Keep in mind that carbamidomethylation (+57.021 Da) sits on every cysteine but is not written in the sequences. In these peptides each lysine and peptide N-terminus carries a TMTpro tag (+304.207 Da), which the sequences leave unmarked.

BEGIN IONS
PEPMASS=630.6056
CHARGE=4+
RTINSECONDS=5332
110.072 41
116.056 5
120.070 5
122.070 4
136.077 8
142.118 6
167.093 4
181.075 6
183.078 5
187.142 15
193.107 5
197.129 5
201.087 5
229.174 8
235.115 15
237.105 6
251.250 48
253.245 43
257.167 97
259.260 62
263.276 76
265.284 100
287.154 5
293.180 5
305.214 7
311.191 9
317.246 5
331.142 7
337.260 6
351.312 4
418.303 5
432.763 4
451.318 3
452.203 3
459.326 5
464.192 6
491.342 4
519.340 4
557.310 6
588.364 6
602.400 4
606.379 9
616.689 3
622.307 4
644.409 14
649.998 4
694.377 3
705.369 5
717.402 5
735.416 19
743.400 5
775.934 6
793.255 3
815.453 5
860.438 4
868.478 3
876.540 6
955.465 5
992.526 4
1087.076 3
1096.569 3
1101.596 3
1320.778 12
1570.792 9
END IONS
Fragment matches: 110.072: imm(H), 305.214: intact tag, 418.303: b1, 491.342: a2, 519.340: b2, 588.364: b3-H2O, 606.379: b3, 644.409: y6, 717.402: b4-H2O, 735.416: b4, 775.934: y11^2+, 992.526: y15-NH3^2+, 1320.778: y9
Interpretation: LTSEPHTEDKEALATIR - 90%
PTMs: only the fixed ones
Calculated monoisotopic mass: 2518.3888 Da
Matched intensity: 17%
Bonds covered: 7 of 16
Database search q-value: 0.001
Observed mass: 2518.393 Da
Residues the ladder does not order: P5-H6, T7-E8, D9-E11, A12-R17

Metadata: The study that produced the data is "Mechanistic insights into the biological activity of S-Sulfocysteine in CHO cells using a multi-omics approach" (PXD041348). The material is from Cricetulus griseus. Recorded for this sample: run type: fraction series; strain: CHO-K1 GS; material: cells; extract: tryptic peptides, high pH reversed-phase fraction; fraction: fraction 2. Protein cleavage by trypsin. Recorded on timsTOF Pro.